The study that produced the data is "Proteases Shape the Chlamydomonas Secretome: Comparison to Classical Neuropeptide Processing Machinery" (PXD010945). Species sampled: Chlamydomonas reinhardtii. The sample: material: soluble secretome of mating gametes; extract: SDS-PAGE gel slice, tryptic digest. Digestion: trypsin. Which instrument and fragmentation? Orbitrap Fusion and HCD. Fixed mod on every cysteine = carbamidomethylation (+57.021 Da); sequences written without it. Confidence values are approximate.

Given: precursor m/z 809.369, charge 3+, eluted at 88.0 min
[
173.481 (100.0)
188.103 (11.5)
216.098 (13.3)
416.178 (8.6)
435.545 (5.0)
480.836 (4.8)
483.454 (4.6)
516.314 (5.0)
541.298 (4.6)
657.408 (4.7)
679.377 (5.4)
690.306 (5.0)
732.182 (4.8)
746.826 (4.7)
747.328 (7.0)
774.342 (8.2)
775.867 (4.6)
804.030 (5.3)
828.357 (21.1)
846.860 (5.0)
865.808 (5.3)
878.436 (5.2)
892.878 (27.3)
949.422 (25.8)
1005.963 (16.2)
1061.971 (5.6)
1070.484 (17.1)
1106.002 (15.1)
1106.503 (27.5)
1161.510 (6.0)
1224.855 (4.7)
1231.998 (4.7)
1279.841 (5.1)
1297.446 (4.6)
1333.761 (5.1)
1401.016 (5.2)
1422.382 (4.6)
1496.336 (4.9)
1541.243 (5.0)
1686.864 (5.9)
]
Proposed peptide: NTAELIEYNEGRFDSYEYGR
ID confidence: 90%
Mods: none
Chemical formula: C106H152N28O38
Monoisotopic mass: 2425.0822 Da
Bonds covered: 8 of 19
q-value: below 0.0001
Protein match: plant cystathionine gamma-synthase (CHLRE_03g144627v5, A8J355)
Residues: 111-130
Taxon: Chlamydomonas reinhardtii
Observed mass: 2425.085 Da
Residues the ladder does not order: N1-T2, N9-D14, S15-R20
What each peak is: y6 774.342 | y12(2+) 746.826 | y13(2+) 828.357 | y14(2+) 892.878 | y15(2+) 949.422 | y16(2+) 1005.963 | y17(2+) 1070.484 | y18(2+) 1106.002 | b2 216.098 | b4 416.178 | y17-NH3(2+) 1061.971 | a2 188.103 | y12(2+)+i 747.328 | y18(2+)+i 1106.503